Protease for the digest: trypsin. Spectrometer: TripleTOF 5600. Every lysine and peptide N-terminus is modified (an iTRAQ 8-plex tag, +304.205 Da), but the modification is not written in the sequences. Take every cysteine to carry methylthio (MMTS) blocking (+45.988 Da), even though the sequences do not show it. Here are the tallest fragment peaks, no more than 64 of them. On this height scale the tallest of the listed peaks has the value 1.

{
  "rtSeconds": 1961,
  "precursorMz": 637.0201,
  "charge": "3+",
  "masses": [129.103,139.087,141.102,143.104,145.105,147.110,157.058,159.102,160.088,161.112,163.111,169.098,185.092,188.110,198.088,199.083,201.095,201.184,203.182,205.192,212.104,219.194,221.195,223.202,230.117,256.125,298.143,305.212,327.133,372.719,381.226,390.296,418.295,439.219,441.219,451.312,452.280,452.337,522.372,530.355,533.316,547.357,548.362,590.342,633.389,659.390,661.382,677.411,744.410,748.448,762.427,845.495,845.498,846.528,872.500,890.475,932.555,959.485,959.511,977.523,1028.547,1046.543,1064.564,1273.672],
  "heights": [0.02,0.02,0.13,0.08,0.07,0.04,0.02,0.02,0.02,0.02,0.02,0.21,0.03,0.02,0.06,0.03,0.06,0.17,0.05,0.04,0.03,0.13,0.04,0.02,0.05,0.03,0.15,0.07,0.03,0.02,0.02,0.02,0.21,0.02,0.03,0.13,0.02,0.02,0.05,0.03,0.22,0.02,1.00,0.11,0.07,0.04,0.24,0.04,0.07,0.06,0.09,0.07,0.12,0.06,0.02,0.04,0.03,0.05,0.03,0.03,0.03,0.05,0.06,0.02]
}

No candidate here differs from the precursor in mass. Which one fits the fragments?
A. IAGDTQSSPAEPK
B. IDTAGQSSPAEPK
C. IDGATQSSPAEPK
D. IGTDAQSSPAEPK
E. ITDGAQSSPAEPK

Answer: C (IDGATQSSPAEPK). Counting the matched b and y ions gives 11 for A, 11 for B, 13 for C, 10 for D and 10 for E.

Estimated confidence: very strong, 99%
Interpreted peaks:
141.102 internal PA-CO
169.098 internal PA
185.092 internal SP
305.212 cleaved tag
390.296 a1
418.295 b1
451.312 y1
530.355 y2-H2O
533.316 b2
548.362 y2
590.342 b3
633.389 a4
659.390 y3-H2O
661.382 b4
677.411 y3
744.410 b5-H2O
748.448 y4
762.427 b5
845.498 y5
890.475 b6
959.511 b7-H2O
977.523 b7
1046.543 b8-H2O
1064.564 b8